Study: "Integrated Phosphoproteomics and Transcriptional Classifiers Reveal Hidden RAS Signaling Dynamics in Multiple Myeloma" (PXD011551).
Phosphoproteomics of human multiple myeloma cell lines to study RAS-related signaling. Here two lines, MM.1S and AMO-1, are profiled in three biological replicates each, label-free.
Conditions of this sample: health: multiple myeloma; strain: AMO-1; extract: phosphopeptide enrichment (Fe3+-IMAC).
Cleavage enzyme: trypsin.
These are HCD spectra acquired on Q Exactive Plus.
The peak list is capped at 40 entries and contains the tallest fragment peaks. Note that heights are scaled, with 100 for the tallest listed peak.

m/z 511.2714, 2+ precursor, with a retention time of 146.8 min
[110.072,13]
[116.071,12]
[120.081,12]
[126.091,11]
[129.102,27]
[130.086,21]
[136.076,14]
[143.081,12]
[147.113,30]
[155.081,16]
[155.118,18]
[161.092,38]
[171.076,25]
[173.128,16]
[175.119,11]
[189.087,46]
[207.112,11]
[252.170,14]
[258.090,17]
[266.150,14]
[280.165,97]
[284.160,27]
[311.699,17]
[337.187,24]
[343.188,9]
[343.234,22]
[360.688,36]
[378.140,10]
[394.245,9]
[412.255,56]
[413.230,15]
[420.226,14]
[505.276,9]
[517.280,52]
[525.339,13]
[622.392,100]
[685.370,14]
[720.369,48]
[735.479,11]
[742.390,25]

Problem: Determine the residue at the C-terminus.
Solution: Residue: lysine (K).

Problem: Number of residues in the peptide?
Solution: A total of 9 residues.

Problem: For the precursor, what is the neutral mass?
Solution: Take the m/z, subtract 1.00728, multiply what remains by 2, and you get 1020.528 Da.

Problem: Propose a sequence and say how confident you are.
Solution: TSLPLS[Phospho]PVK
Posterior probability: 99%
Alternative assignments: none

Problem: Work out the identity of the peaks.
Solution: 129.102 [y1-H2O]; 130.086 [y1-NH3]; 147.113 [y1]; 161.092 [a2]; 171.076 [b2-H2O]; 189.087 [b2]; 284.160 [b3-H2O]; 311.699 [y6-H3PO4^2]; 343.234 [y3]; 360.688 [y6^2]; 378.140 [PLS[Phospho] internal]; 412.255 [y4-H3PO4]; 525.339 [y5-H3PO4]; 622.392 [y6-H3PO4]; 720.369 [y6]; 735.479 [y7-H3PO4]

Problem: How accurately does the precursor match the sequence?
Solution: The m/z calculates to 511.2701, so the error is +2.5 ppm.

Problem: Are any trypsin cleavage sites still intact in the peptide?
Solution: No site was missed.

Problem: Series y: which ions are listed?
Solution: y1, y3 and y6.

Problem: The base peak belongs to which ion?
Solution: Peak m/z 622.392 -> y6-H3PO4: the last 6 residues (PLSPVK), charge 1+ after loss of phosphoric acid.